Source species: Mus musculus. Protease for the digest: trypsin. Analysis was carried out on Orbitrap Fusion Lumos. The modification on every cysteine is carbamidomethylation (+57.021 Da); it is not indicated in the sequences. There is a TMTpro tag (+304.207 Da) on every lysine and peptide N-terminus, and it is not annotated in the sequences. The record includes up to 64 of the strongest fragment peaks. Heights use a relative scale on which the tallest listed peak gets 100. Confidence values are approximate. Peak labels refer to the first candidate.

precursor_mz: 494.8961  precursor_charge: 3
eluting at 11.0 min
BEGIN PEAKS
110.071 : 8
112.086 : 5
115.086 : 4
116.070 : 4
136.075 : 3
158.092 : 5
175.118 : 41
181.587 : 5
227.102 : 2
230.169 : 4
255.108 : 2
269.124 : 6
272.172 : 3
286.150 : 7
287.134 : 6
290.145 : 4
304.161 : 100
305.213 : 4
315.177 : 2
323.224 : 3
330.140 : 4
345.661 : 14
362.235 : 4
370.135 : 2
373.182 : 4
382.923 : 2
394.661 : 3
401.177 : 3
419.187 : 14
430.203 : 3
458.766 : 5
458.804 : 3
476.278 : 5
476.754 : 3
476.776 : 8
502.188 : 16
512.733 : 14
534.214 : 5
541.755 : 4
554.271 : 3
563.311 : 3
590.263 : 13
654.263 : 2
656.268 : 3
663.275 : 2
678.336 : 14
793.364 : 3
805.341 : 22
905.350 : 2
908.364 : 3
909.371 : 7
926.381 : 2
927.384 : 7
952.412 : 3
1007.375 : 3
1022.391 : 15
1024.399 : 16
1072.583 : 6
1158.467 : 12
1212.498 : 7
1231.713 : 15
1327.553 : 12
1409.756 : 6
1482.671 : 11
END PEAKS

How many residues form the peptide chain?
It has 10 residues.

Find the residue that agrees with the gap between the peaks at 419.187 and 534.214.
It works out to 115.027, which fits aspartate (D) (residue mass 115.027).

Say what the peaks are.
175.118: y1 +R
304.161: y2 +E
419.187: y3 +N[+0.9840]
534.214: y4 +D
345.661: y5^2+ +R
805.341: y6 +D
362.235: b1 +G
476.278: b2 +N
563.311: b3 +S
678.336: b4 +D
793.364: b5 +D
590.263: b8^2+ +RDN[+0.9840]
158.092: y1-NH3
286.150: y2-H2O
287.134: y2-NH3
401.177: y3-H2O
394.661: y6-NH3^2+
1482.671: p
502.188: int. DDRD
112.086: immonium R-NH3
305.213: intact tag

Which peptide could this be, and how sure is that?
* GNSDDRDN[+0.9840]ER - 99%

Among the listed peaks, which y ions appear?
y1, y2, y3, y4, y5 and y6.